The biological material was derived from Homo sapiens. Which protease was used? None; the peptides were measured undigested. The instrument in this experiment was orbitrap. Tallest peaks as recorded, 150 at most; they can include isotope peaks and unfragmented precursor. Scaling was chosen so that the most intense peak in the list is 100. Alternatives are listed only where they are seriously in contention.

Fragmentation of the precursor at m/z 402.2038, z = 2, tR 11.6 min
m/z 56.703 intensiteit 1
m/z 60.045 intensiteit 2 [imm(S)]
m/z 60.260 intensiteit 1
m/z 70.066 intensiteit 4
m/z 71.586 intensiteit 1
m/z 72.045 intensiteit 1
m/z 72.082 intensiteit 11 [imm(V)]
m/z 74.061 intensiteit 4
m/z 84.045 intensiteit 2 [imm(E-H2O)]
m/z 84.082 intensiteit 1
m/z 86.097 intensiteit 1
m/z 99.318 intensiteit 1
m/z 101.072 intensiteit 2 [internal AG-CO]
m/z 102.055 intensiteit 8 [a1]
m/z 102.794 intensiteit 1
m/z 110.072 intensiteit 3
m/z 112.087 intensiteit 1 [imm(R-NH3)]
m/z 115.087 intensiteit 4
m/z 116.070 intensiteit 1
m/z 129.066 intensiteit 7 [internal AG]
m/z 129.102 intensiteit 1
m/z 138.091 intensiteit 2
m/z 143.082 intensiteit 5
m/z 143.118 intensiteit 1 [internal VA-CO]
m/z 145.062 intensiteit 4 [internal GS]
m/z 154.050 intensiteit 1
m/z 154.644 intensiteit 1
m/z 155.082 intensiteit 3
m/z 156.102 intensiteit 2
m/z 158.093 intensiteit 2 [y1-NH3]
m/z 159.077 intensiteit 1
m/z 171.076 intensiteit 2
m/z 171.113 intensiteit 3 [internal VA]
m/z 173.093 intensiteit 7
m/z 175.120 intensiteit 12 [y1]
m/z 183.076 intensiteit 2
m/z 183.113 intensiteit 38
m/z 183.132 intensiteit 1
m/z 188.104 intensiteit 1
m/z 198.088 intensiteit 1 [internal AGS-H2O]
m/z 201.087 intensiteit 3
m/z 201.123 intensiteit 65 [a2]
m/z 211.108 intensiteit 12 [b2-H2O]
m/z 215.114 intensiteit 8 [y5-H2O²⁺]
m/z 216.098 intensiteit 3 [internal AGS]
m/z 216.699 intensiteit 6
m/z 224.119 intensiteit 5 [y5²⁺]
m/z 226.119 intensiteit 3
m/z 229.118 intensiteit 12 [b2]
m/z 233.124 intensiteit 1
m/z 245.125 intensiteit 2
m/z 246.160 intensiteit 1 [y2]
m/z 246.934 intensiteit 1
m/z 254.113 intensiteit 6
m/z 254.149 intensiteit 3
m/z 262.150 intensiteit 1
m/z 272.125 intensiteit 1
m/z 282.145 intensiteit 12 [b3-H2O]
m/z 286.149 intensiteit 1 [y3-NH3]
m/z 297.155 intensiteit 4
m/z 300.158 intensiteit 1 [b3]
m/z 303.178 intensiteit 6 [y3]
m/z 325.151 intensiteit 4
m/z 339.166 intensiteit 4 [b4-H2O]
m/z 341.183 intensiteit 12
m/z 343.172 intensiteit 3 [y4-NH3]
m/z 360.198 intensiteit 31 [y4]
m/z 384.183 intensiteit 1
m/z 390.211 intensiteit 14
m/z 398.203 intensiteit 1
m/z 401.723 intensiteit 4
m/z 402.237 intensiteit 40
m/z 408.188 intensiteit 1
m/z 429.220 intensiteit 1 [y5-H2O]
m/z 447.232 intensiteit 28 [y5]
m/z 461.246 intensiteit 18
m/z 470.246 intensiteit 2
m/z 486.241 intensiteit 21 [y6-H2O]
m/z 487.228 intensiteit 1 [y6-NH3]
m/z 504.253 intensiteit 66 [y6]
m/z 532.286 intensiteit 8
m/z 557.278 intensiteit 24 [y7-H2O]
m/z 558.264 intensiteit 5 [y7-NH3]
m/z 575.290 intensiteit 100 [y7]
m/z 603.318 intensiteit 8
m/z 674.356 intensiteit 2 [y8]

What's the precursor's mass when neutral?
Take the m/z, subtract 1.00728, multiply what remains by 2, and you get 802.393 Da.

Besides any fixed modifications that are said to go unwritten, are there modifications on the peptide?
None.

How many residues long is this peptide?
Peptide length = 9 residues.

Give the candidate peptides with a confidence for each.
EVAGSGGAR, probability 99%

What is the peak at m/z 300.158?
That's b3 at m/z 300.158, in other words the first 3 residues (EVA), charge 1+.

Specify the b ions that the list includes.
b2 and b3.

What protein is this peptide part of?
Long-chain-fatty-acid--CoA ligase 1 (ACSL1, P33121), residues 63 to 71.